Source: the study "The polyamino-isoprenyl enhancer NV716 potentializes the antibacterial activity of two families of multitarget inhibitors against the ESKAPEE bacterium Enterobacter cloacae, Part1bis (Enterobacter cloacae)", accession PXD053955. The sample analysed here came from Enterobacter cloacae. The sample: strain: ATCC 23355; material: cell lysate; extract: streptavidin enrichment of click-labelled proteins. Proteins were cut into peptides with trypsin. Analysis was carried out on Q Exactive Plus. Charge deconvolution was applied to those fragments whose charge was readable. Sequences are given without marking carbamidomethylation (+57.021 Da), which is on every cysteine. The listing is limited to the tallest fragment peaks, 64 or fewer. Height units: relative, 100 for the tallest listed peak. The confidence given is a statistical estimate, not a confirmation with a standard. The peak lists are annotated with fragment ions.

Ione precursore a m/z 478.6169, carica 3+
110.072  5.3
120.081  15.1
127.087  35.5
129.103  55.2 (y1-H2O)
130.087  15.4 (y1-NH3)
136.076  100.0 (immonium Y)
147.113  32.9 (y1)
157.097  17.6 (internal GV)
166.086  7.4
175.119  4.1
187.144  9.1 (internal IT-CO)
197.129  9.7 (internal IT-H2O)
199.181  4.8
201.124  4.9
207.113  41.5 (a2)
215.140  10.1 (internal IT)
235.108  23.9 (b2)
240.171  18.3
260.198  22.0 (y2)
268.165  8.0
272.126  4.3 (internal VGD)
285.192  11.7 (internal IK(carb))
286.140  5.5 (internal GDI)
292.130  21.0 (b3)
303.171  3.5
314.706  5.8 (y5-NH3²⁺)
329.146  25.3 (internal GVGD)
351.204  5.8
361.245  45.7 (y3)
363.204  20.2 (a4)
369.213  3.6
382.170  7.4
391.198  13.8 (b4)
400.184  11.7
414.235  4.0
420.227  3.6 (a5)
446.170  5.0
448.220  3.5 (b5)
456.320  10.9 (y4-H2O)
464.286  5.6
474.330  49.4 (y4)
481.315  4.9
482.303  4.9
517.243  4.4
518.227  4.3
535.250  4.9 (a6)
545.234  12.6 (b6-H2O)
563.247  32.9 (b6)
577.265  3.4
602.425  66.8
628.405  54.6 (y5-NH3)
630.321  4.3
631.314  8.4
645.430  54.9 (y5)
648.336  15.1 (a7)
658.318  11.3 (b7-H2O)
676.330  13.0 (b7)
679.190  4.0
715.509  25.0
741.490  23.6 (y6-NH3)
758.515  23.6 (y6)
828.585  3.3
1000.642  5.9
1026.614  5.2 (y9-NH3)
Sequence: YAGVGDIIK(carb)ITIK (90%)
Chemical formula: C66H112N16O19
Calculated monoisotopic mass: 1432.8290 Da
Share of listed intensity explained: 74%
Cleavages seen: 11 of 12
Observed mass: 1432.829 Da